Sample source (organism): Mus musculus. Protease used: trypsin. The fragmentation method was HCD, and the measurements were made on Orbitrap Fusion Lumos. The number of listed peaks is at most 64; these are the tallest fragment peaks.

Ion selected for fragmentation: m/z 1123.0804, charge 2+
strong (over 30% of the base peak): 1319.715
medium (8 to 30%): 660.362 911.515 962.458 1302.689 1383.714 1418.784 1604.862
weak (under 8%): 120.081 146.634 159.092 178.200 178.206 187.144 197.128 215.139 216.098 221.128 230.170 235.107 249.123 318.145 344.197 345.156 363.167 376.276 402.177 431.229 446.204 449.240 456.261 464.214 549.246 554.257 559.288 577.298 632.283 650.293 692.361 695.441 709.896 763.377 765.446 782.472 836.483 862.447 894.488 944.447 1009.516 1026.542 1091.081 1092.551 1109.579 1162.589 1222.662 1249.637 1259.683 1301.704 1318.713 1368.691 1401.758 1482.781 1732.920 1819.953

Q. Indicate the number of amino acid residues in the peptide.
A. Residues: 16.

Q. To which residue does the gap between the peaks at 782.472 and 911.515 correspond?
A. A gap of 129.043 fits glutamate (E), residue mass 129.043.

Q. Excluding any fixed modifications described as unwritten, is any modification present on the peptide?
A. Affirmative: oxidation on M10 and a TMT 6/10/11-plex tag on K16.

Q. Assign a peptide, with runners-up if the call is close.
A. ITFSQWVPLM[Oxidation]DESYRK[TMT6plex]
How sure: highly likely, 95%

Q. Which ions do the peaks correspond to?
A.
- y1, 376.276
- y3, 695.441
- y4, 782.472
- y5, 911.515
- y6, 1026.542
- y9, 1383.714
- y9^2+, 692.361
- y10, 1482.781
- b2, 215.139
- b4, 449.240
- b5, 577.298
- b6, 763.377
- b7, 862.447
- y4-NH3, 765.446
- y5-NH3, 894.488
- y6-NH3, 1009.516
- y7-CH4SO, 1109.579
- y8-CH4SO, 1222.662
- y9-CH4SO, 1319.715
- y9-CH4SO^2+, 660.362
- y10-CH4SO, 1418.784
- y11-CH4SO, 1604.862
- y12-CH4SO, 1732.920
- y13-CH4SO, 1819.953
- b2-H2O, 197.128
- b3-H2O, 344.197
- b4-H2O, 431.229
- b5-H2O, 559.288
- a2, 187.144
- precursor-CH4SO^2+, 1091.081
- internal FSQ-H2O, 345.156
- internal FSQ, 363.167
- internal SQW, 402.177
- internal TFSQ, 464.214
- internal FSQW, 549.246
- imm(F), 120.081
- imm(W), 159.092
- intact tag, 230.170

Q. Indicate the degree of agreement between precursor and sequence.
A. The deviation from the calculated m/z of 1123.0799 is +0.5 ppm.

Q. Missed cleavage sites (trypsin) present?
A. The enzyme failed to cut after R15, giving a count of 1.

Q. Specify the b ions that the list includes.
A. b2, b4, b5, b6 and b7.

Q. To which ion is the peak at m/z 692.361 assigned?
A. m/z 692.361 = y9^2+; the last 9 residues (PLMDESYRK), charge 2+.